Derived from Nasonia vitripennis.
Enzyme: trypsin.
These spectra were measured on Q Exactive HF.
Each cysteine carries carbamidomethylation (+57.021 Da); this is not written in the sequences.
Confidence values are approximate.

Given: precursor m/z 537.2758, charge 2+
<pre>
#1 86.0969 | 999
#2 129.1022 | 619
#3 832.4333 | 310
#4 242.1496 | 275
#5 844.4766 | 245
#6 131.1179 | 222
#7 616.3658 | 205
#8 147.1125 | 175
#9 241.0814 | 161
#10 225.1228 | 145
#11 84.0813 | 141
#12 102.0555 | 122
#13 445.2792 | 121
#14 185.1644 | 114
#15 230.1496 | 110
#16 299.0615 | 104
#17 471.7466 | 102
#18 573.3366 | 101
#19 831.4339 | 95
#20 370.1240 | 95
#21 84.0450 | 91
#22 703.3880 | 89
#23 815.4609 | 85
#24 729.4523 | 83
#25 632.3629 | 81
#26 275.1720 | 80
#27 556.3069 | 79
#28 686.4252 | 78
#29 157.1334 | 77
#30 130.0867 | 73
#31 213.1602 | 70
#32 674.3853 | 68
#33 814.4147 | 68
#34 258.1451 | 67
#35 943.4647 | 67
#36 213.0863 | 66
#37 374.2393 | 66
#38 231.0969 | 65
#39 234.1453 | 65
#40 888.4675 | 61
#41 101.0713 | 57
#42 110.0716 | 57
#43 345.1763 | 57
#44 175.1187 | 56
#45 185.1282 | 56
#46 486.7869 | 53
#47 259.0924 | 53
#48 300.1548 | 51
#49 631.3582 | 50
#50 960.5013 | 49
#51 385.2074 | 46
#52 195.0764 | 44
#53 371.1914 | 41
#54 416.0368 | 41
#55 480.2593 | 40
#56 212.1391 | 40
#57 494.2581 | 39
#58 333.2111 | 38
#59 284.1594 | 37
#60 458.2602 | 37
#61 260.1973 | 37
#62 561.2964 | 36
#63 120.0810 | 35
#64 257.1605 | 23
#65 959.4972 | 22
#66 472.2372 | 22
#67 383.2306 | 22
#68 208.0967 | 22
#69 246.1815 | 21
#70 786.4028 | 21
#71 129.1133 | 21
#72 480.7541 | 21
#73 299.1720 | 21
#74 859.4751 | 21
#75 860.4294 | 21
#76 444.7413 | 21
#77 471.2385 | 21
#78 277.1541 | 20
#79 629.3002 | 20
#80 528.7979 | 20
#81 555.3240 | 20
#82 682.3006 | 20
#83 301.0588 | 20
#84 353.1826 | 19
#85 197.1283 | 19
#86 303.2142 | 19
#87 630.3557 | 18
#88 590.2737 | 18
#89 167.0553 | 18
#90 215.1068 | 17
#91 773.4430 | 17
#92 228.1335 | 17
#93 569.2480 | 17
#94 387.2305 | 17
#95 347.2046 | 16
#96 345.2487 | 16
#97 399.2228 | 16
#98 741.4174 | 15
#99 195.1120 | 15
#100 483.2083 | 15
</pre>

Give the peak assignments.
y1 +K 147.1125
y2 +Q 275.1720
y3 +V 374.2393
y4 +A 445.2792
y5 +Q 573.3366
y6 +L 686.4252
y7 +E 815.4609
b2 +EE 259.0924
y1-18 129.1022
y1-17 130.0867
y2-18 257.1605
y2-17 258.1451
y5-17 556.3069
b2-18 241.0814
b3-18 370.1240
b4-18 483.2083
b6-18 682.3006
a1 102.0555
a2 231.0969
internal QAV 299.1720
E-18 immonium 84.0450
K-17 immonium 84.0813
L/I immonium 86.0969
Q immonium 101.0713

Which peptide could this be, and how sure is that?
- EEELQAVQK: very strong
Looks chimeric with: IQEAGTEVVK, charge 2, m/z 537.30; its peaks: b2 242.1496, y2 246.1815, y3 345.2487, b3 371.1914, y6 632.3629, y9 960.5013